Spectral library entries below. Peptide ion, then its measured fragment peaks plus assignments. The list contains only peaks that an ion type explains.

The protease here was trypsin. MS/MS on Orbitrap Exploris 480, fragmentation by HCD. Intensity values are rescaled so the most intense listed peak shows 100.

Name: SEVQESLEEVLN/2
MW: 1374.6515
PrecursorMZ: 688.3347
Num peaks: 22
102.055 13 imm E
133.061 100 y1
217.082 32 b2
228.135 14 y2-H2O
229.119 22 y2-NH3
246.145 60 y2
316.152 13 b3
358.160 13 int(EEV)
444.209 13 b4
459.207 8 int(ESLE)
555.241 9 b5-H2O
573.251 18 b5
660.283 13 b6
755.359 17 b7-H2O
773.369 13 b7
884.404 9 b8-H2O
902.406 27 b8
1013.448 18 b9-H2O
1014.431 11 b9-NH3
1031.455 55 b9
1112.515 13 b10-H2O
1130.523 11 b10
ID confidence: 0.99

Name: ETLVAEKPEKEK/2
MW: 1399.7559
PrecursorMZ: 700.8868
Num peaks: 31
129.102 26 y1-H2O
130.087 6 y1-NH3
147.113 16 y1
203.103 9 a2
213.087 26 b2-H2O
231.098 25 b2
258.144 12 y2-H2O
276.154 11 y2
326.172 56 b3-H2O
344.182 45 b3
404.254 9 y3
415.255 6 a4
425.238 13 b4-H2O
443.251 16 b4
479.766 8 y8++
514.287 7 b5
529.300 20 y9++
585.840 24 y10++
612.343 9 y5-H2O
630.348 56 y5
636.365 11 y11++
636.862 13 y11++ iso1
691.882 59 precursor-H2O++
692.385 74 precursor-H2O++ iso1
758.442 26 y6
887.488 32 y7
958.523 100 y8
1057.590 39 y9
1170.673 11 y10
1254.663 5 b11
1255.669 6 b11 iso1
ID confidence: 0.99

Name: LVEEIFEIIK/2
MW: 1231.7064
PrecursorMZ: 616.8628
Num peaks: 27
102.055 5 imm E
120.081 6 imm F
129.103 8 y1-H2O
147.113 6 y1
185.165 89 a2
201.124 10 int(VE-CO)
213.160 37 b2
215.139 14 int(EI-CO)
229.119 7 int(VE)
243.135 7 int(EI)
259.094 6 int(EE)
260.197 4 y2
277.118 4 int(FE)
342.204 6 b3
358.162 6 int(VEE)
372.177 8 int(EEI)
373.283 7 y3
390.205 11 int(EIF)
471.246 6 b4
502.324 9 y4
519.246 5 int(EEIF)
649.397 29 y5
762.488 19 y6
891.516 25 y7
1002.562 12 y8-H2O
1020.560 100 y8
1119.635 10 y9
ID confidence: 0.99

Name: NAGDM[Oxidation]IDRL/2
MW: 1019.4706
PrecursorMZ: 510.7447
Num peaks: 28
129.066 3 int(AG)
158.092 79 a2
169.062 5 b2-NH3
186.088 42 b2
226.082 4 b3-NH3
244.094 3 int(AGD)
288.203 17 y2
320.092 6 int(GDM[Oxidation])
332.178 5 y5++
341.109 4 b4-NH3
357.695 4 y6-CH4SO++
358.138 4 b4
386.205 6 y3-NH3
389.692 5 y6++
403.231 28 y3
418.204 4 y7++
421.725 6 y8-CH4SO++
453.722 12 y8++
516.315 31 y4
599.351 15 y5-CH4SO
663.351 23 y5
714.381 13 y6-CH4SO
771.401 68 y7-CH4SO
778.379 19 y6
817.385 5 y7-H2O
835.402 100 y7
842.441 7 y8-CH4SO
906.432 12 y8
ID confidence: 0.99

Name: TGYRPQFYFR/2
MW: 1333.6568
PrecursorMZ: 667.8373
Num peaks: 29
101.072 7 imm Q
112.088 7 imm R-NH3
120.081 21 imm F
136.076 51 imm Y
158.093 6 y1-NH3
159.078 5 b2
175.120 45 y1
305.163 14 y2-NH3
322.145 5 b3
322.190 5 y2
429.222 7 y6++
461.219 9 b4-NH3
468.226 7 y3-NH3
478.246 22 b4
485.253 5 y3
498.754 7 y7-NH3++
632.323 7 y4
658.827 25 precursor-H2O++
659.323 39 precursor-NH3++
703.355 9 b6
840.416 5 y6-NH3
850.427 22 b7
857.437 100 y6
996.506 14 y7-NH3
1013.490 24 b8
1132.561 18 a9
1159.570 5 y8-NH3
1160.563 26 b9
1216.586 6 y9-NH3
ID confidence: 0.99

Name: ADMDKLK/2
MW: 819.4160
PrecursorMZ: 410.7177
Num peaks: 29
104.053 47 imm M
129.103 60 y1-H2O
130.087 20 y1-NH3
147.114 30 y1
159.077 50 a2
187.072 48 b2
219.081 14 int(DM-CO)
242.188 4 y2-H2O
244.130 19 int(DK)
247.076 11 int(DM)
260.198 17 y2
317.685 26 y5++
357.216 8 int(DKL)
362.104 6 int(DMD)
370.285 5 y3-H2O
375.200 36 y6++
388.294 27 y3
401.712 9 precursor-H2O++
433.140 4 b4
485.314 6 y4-H2O
488.257 23 int(MDKL)
490.199 8 int(DMDK)
503.322 65 y4
616.351 6 y5-H2O
634.363 100 y5
656.307 4 b6-H2O
674.323 7 b6
731.378 7 y6-H2O
749.391 80 y6
ID confidence: 0.99